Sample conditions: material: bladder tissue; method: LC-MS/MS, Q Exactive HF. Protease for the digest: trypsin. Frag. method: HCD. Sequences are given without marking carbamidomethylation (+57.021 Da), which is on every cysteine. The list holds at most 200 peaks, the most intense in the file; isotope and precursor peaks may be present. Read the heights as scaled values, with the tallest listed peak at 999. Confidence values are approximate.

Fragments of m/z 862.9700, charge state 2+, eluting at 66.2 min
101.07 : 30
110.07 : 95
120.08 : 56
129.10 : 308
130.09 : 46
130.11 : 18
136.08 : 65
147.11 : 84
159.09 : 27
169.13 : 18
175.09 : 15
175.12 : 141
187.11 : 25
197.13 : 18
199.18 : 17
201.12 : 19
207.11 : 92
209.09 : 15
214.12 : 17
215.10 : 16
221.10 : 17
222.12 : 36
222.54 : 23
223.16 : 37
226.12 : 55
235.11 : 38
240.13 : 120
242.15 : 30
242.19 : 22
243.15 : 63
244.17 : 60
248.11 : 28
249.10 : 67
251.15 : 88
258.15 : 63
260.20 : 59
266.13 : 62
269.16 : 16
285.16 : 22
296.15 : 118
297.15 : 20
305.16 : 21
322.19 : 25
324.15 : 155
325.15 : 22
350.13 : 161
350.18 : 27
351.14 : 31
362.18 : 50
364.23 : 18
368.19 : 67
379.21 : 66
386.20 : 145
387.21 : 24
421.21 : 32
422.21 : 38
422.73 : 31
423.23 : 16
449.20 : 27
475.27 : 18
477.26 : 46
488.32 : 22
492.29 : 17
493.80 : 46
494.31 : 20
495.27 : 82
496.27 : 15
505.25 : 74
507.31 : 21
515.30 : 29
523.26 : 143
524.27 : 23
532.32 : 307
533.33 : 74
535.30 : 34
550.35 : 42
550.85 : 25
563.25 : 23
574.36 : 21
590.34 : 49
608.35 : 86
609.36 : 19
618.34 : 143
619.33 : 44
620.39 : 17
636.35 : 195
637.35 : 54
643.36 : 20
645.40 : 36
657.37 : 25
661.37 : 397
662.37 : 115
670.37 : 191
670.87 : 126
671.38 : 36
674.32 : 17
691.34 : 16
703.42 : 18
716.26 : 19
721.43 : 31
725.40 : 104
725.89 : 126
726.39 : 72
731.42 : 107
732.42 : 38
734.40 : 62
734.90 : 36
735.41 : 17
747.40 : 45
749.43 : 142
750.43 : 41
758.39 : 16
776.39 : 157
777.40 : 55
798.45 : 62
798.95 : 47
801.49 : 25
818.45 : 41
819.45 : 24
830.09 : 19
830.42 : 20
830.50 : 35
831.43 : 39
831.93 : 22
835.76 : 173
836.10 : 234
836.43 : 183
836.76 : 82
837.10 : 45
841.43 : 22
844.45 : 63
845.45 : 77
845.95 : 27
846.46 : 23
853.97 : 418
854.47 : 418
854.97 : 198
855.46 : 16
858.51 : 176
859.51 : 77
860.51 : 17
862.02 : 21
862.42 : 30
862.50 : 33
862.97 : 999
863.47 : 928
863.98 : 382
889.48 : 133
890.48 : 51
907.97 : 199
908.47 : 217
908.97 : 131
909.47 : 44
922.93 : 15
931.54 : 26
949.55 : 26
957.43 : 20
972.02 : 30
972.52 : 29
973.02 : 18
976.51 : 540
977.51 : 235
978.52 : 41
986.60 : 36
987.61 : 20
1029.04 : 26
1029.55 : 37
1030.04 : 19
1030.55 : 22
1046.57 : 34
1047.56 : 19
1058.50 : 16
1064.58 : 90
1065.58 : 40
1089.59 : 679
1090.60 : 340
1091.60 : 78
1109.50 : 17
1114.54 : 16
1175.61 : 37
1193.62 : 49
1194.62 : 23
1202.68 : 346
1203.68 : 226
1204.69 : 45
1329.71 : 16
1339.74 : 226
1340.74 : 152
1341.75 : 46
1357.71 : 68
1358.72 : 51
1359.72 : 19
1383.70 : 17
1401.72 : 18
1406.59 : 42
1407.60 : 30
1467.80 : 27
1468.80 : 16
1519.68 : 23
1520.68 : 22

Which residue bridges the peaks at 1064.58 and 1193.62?
gap=129.04; residue=glutamate (E); residue mass=129.04

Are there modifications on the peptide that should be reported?
No, none.

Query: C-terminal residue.
R, arginine.

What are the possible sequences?
1. EKQHLLSIDEPLFR (confidence 99%)

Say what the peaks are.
[(101.07, "imm(Q)"), (110.07, "imm(H)"), (120.08, "imm(F)"), (175.12, "y1"), (201.12, "internal LS"), (223.16, "internal HL-CO"), (240.13, "b2-H2O"), (251.15, "internal HL"), (258.15, "b2"), (266.13, "internal QH"), (305.16, "y2-NH3"), (322.19, "y2"), (364.23, "internal HLL"), (368.19, "b3-H2O"), (379.21, "internal QHL"), (386.20, "b3"), (387.21, "b3+i"), (492.29, "internal QHLL"), (495.27, "a4"), (496.27, "a4+i"), (505.25, "b4-H2O"), (507.31, "internal KQHL"), (515.30, "y4-NH3"), (523.26, "b4"), (524.27, "b4+i"), (532.32, "y4"), (533.33, "y4+i"), (608.35, "a5"), (609.36, "a5+i"), (618.34, "b5-H2O"), (619.33, "b5-H2O+i"), (636.35, "b5"), (637.35, "b5+i"), (643.36, "y5-H2O"), (661.37, "y5"), (662.37, "y5+i"), (670.37, "y11²⁺"), (670.87, "y11²⁺+i"), (671.38, "y11²⁺+2i"), (721.43, "a6"), (725.40, "y12-H2O²⁺"), (725.89, "y12-NH3²⁺"), (726.39, "y12-NH3²⁺+i"), (731.42, "b6-H2O"), (732.42, "b6-H2O+i"), (734.40, "y12²⁺"), (734.90, "y12²⁺+i"), (735.41, "y12²⁺+2i"), (749.43, "b6"), (750.43, "b6+i"), (776.39, "y6"), (777.40, "y6+i"), (798.45, "y13²⁺"), (798.95, "y13²⁺+i"), (818.45, "b7-H2O"), (853.97, "precursor-H2O²⁺"), (854.47, "precursor-H2O²⁺+i"), (854.97, "precursor-H2O²⁺+2i"), (862.97, "precursor²⁺"), (863.47, "precursor²⁺+i"), (863.98, "precursor²⁺+2i"), (889.48, "y7"), (890.48, "y7+i"), (931.54, "b8-H2O"), (949.55, "b8"), (976.51, "y8"), (977.51, "y8+i"), (978.52, "y8+2i"), (1046.57, "b9-H2O"), (1064.58, "b9"), (1065.58, "b9+i"), (1089.59, "y9"), (1090.60, "y9+i"), (1091.60, "y9+2i"), (1175.61, "b10-H2O"), (1193.62, "b10"), (1194.62, "b10+i"), (1202.68, "y10"), (1203.68, "y10+i"), (1204.69, "y10+2i"), (1339.74, "y11"), (1340.74, "y11+i"), (1341.75, "y11+2i"), (1467.80, "y12"), (1468.80, "y12+i")]

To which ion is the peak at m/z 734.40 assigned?
Ion y12²⁺ is the peak at m/z 734.40: the last 12 residues (QHLLSIDEPLFR), charge 2+.